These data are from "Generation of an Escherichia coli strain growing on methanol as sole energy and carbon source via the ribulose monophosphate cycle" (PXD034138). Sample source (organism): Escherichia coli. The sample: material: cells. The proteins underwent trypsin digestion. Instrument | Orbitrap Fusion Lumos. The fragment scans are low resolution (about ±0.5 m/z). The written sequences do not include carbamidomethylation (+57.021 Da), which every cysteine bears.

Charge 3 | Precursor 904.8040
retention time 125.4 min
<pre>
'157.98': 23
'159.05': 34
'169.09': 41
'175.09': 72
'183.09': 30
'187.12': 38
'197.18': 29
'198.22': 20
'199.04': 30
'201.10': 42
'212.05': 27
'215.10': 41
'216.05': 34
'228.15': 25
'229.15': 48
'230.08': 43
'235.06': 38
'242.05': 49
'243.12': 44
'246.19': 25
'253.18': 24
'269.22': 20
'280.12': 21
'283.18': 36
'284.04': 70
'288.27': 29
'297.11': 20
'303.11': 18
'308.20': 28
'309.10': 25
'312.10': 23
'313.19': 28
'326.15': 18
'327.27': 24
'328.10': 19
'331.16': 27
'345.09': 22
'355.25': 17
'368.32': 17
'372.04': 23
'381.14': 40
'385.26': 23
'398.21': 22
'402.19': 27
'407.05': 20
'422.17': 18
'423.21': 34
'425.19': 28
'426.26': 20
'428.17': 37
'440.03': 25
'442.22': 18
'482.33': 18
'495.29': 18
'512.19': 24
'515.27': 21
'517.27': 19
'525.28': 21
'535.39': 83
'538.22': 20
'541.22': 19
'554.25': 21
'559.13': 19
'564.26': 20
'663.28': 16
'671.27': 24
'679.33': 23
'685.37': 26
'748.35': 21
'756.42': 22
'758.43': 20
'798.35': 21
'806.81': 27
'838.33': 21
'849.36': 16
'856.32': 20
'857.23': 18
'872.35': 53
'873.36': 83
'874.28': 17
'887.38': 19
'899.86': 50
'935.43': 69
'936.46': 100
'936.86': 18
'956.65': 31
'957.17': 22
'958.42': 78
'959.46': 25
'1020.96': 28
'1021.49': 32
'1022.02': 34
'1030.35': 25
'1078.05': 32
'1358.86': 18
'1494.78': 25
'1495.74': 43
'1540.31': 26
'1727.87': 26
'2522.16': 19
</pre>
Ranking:
1) LDDNTIEISVTPNRADCLGIIGVAR, 0.99
Mods: only the fixed ones
Chemical formula: C114H194N34O40S
Cleavages seen: 16 of 24
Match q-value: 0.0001
Measured neutral mass: 2711.390 Da
Order not shown by the fragments: L1-D2, D3-T5, P12-D16, G19-I20
Assignments:
* 157.98 = y1-NH3+
* 175.09 = y1+
* 201.10 = a2+
* 228.15 = y2-H2O+
* 229.15 = b2+
* 246.19 = y2+
* 280.12 = b5++
* 326.15 = b3-H2O+
* 327.27 = y3-H2O+
* 345.09 = y3+
* 385.26 = y4-NH3+
* 402.19 = y4+
* 440.03 = b4-H2O+
* 515.27 = y5+
* 541.22 = b5-H2O+
* 559.13 = b5+
* 685.37 = y7+
* 756.42 = y14++
* 798.35 = y8+
* 806.81 = y15++
* 856.32 = y16++
* 899.86 = y17++
* 956.65 = y18++
* 958.42 = y9+
* 959.46 = y9+ isotope
* 1021.49 = y19++
* 1078.05 = y20++
* 1494.78 = y14-NH3+